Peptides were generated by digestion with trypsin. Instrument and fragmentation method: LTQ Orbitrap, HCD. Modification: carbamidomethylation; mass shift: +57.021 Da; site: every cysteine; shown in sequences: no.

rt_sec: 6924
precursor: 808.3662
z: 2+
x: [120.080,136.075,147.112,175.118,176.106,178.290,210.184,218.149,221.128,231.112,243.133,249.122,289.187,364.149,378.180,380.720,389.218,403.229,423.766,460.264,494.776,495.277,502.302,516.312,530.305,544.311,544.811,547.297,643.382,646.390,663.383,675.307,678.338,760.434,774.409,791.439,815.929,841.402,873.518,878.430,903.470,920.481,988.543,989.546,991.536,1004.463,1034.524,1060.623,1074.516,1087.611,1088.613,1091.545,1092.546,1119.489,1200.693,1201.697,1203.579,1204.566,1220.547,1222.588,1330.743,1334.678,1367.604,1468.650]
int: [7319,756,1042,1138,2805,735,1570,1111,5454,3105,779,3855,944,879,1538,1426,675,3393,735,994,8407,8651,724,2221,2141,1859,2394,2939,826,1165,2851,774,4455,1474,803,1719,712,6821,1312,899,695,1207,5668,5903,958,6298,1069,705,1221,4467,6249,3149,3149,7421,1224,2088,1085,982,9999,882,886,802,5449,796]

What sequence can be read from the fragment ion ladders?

Precursor m/z 808.3662 at 2+ works out to 1614.718 Da neutral mass.

y ladder from the C-terminus, baseline water + proton = 19.018:
y1 175.118: +156.100 = R
y3 460.264: +285.146 = perhaps E + R, or V + W (order unknown)
y4 547.297: +87.033 = S
y5 678.338: +131.041 = M
y6 841.402: +163.064 = Y
y7 1004.463: +163.061 = Y
y8 1119.489: +115.026 = D
y9 1220.547: +101.058 = T
y10 1367.604: +147.057 = F
y11 1468.650: +101.046 = T
Last y ion to MH+: 147.08 = F

What the steps support is FTFTDYYMS(285.146 Da)R; they leave the rest open.

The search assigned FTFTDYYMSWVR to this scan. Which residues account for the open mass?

- WV: calculated 285.148, observed 285.146
The peptide's calculated mass is 1614.718 Da.

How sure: 99%
Fragment assignments:
ion	m/z
y1	175.118
y3	460.264
y4	547.297
y5	678.338
y6	841.402
y7	1004.463
y8	1119.489
y9	1220.547
y10	1367.604
y11	1468.650
b2	249.122
y10-H2O^2	675.307
b2-H2O	231.112
b3-H2O	378.180
a2	221.128
int(FTD)	364.149
Imm-F	120.080
Imm-Y	136.075